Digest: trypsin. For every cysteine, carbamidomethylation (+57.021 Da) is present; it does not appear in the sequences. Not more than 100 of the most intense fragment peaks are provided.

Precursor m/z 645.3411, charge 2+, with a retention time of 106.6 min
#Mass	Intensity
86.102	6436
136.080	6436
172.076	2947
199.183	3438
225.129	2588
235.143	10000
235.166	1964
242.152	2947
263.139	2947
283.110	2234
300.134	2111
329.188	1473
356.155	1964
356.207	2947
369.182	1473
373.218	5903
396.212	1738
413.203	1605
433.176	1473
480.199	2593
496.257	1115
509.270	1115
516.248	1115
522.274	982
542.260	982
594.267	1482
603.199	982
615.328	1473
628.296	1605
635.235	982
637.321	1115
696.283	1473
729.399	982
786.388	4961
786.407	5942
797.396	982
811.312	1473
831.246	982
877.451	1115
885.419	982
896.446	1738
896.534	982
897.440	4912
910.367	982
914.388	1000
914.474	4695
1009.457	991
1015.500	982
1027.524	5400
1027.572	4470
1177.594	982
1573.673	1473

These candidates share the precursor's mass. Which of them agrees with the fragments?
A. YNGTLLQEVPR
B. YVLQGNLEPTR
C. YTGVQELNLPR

Chosen: B (YVLQGNLEPTR).

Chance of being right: 0.99
What each peak is: 373.218 (y3), 729.399 (y6), 786.407 (y7), 914.474 (y8), 1027.572 (y9), 263.139 (b2), 896.446 (y8-H2O), 897.440 (y8-NH3), 235.143 (a2), 300.134 (int(QGN))